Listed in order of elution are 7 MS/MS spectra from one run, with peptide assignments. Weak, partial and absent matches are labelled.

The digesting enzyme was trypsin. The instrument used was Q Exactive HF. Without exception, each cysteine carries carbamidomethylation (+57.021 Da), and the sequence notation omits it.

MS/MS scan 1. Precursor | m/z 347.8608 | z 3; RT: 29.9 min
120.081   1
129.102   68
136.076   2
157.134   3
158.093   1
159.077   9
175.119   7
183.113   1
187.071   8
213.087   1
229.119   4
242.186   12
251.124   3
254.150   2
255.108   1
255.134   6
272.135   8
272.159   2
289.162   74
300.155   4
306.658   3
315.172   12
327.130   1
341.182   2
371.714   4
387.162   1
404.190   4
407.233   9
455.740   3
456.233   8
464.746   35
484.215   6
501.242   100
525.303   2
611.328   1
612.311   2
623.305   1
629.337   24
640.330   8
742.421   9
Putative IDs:
#1 LDALYTFAK - 40%
#2 another sequence or form - 60%
Annotated peaks:
120.081,imm F
129.102,y1-18
136.076,imm Y
183.113,y3^2
229.119,b2
272.159,a3
300.155,b3
306.658,y5-17^2
315.172,y5^2
371.714,y6^2
407.233,y7^2
455.740,y8-18^2
456.233,y8-17^2
464.746,y8^2
611.328,y5-18
612.311,y5-17
629.337,y5
742.421,y6

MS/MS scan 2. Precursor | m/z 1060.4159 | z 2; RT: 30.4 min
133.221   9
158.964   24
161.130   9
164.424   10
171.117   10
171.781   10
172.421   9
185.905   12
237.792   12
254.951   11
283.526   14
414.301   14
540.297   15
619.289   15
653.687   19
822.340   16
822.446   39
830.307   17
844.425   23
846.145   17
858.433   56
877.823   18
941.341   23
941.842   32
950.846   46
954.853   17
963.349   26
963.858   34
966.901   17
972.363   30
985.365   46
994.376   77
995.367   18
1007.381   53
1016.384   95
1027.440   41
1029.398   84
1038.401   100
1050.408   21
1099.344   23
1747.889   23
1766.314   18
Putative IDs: no reliable match

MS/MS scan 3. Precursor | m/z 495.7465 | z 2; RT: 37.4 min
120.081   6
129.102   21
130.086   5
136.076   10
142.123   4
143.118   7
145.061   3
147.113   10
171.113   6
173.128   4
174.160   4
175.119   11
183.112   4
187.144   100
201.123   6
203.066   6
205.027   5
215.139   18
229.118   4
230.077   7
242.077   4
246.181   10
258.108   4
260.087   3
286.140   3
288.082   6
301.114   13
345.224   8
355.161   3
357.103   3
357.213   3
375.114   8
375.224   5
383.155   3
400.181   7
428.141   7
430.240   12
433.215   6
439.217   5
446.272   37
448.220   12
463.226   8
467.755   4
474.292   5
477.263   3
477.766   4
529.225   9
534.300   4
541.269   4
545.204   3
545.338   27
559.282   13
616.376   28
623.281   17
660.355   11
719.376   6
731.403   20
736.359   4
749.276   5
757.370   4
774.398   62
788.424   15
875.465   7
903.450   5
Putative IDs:
#1 DSQNGKDVK - 75%
#2 another sequence or form - 25%
Annotated peaks:
129.102,y1-18
130.086,y1-17
147.113,y1
203.066,b2
246.181,y2
428.141,b4-17
788.424,y7
875.465,y8
Probable second peptide in the scan: TLNDAVEVK, charge 2, m/z 494.77; its peaks: b2 215.139, y3 375.224, y4 474.292, y6 660.355, y7 774.398

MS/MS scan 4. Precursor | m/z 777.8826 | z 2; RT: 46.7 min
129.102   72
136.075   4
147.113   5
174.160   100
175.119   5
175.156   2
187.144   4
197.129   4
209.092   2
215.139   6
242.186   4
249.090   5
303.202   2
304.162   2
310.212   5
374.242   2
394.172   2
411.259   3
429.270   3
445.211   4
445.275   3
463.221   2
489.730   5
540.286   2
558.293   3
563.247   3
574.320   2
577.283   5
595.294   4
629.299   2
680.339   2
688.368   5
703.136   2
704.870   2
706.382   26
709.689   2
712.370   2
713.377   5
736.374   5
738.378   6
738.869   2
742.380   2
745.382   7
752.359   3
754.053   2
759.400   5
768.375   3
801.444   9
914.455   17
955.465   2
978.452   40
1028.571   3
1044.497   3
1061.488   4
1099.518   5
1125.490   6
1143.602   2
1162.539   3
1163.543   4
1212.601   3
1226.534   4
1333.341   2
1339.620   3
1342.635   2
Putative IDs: not identified

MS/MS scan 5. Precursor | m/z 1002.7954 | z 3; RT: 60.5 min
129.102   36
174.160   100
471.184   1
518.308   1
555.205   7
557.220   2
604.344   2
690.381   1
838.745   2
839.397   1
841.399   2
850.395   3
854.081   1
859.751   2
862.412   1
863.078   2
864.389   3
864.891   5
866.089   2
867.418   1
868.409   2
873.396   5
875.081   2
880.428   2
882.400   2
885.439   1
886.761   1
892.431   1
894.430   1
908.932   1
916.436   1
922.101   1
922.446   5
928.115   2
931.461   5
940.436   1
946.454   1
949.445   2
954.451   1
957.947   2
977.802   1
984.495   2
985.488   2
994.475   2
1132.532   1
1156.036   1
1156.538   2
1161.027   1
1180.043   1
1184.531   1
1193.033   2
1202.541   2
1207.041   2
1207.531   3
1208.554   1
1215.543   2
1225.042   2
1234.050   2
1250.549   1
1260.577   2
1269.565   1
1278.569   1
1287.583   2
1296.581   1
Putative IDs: no peptide assigned

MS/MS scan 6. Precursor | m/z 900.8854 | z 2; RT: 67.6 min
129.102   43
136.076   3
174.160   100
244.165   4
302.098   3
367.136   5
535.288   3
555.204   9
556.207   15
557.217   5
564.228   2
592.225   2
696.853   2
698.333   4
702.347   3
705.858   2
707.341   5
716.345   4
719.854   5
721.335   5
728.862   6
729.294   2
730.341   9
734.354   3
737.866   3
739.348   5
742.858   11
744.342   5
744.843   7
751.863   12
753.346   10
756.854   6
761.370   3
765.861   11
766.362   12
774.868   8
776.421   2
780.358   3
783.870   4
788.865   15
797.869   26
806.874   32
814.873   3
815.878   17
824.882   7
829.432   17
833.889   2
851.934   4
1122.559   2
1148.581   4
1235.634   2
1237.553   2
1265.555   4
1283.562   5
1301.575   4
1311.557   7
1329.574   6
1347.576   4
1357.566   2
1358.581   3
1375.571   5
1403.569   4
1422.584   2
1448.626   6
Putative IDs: no confident match

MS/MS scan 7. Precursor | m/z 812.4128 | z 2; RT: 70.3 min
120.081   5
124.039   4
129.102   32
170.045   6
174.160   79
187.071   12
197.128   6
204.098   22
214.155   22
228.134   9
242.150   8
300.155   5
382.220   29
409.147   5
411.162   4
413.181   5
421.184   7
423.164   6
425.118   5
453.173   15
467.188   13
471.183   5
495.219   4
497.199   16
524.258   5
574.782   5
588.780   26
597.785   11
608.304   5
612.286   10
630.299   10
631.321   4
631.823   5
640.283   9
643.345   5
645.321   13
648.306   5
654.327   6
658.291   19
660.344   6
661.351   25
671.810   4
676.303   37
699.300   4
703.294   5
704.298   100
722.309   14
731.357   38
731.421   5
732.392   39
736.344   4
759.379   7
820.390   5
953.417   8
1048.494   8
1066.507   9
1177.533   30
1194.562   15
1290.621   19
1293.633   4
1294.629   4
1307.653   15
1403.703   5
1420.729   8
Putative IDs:
#1 QISEELHLDEILNA - 60%
#2 another sequence or form - 40%
Annotated peaks:
187.071,y2-17
204.098,y2
214.155,a2
242.150,b2
300.155,y3-17
495.219,int(HLDE)
524.258,b9-18^2
588.780,b10-18^2
597.785,b10^2
645.321,b11-18^2
654.327,b11^2
759.379,b13-17^2
820.390,b7-17
1048.494,b9-17
1177.533,b10-17
1194.562,b10
1290.621,b11-17
1307.653,b11
1403.703,b12-17
1420.729,b12